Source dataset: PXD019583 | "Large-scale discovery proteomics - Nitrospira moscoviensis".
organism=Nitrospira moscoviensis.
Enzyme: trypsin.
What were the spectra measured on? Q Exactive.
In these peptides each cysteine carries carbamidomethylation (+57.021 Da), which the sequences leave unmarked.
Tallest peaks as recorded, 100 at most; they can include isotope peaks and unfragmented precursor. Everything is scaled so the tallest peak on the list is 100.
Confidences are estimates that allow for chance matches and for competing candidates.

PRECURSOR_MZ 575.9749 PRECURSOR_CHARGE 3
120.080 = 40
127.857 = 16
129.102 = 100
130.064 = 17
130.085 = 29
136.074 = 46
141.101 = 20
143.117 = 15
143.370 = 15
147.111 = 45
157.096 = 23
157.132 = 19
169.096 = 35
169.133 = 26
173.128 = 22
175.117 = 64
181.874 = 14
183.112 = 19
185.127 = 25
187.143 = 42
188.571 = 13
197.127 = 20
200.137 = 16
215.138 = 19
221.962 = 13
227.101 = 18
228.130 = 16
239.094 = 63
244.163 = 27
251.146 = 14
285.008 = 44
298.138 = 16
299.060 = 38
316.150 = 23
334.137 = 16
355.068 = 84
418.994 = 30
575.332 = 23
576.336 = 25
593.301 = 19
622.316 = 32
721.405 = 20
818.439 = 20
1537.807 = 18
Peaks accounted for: 129.102 a2 | 130.085 y1-NH3 | 136.074 Imm-Y | 147.111 y1 | 157.096 b2 | 200.137 a3 | 228.130 b3 | 244.163 y2 | 593.301 y11-NH3++ | 622.316 y5 | 818.439 y7
Potential peptides: {"VGAPAAGDVGLPVSYQPK": 0.90}
Modified residues: none | Molecular formula: C78H124N20O24 | Error: -4.0 ppm | Matched intensity: 30% | Bond coverage: 6 of 17 | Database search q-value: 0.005 | Taxon: Nitrospira moscoviensis | Precursor neutral mass: 1724.903 Da | Order not shown by the fragments: V1-G2, P4-L11, P12-V13, S14-Q16